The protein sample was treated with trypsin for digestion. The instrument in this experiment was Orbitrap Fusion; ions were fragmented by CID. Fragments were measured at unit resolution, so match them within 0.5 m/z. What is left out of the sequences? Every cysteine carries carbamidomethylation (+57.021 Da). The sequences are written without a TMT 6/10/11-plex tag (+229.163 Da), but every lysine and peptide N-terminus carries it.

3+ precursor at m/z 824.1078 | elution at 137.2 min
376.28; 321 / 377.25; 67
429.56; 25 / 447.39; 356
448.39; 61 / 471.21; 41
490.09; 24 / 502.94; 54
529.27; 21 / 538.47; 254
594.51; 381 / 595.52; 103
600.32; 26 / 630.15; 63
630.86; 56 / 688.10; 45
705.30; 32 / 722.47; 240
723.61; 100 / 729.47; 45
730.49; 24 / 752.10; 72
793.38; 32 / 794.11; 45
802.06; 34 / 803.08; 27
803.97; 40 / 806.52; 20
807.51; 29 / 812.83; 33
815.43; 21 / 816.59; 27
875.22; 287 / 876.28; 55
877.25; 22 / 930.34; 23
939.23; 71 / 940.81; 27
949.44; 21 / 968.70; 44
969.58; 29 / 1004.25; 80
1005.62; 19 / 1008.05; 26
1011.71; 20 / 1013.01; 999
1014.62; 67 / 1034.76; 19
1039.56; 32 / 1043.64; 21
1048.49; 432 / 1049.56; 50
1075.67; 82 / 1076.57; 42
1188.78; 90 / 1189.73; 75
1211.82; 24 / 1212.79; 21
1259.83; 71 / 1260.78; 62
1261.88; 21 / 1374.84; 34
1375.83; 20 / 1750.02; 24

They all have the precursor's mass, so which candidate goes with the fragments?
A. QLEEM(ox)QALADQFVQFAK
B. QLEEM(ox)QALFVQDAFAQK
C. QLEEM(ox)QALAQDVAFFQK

The answer is A. Per candidate, the matched b and y ions number 15 for A, 10 for B and 11 for C.

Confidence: 0.99
Identified fragments: 1048.49: b16++, 594.51: y3, 447.39: y2, 376.28: y1, 875.22: b13++, 538.47: b7++, 722.47: y4, 595.52: y3 iso1, 723.61: y4 iso1, 1188.78: b8, 1075.67: b7, 1189.73: b8 iso1, 752.10: b11++, 939.23: b14++, 1259.83: b9, 377.25: y1 iso1, 1260.78: b9 iso1, 448.39: y2 iso1, 688.10: b10++, 729.47: b4, 968.70: y6, 1076.57: b7 iso1, 471.21: b2, 1374.84: b10, 969.58: y6 iso1, 816.59: b12-H2O++, 600.32: b3, 1211.82: y8, 730.49: b4 iso1, 1212.79: y8 iso1, 1375.83: b10 iso1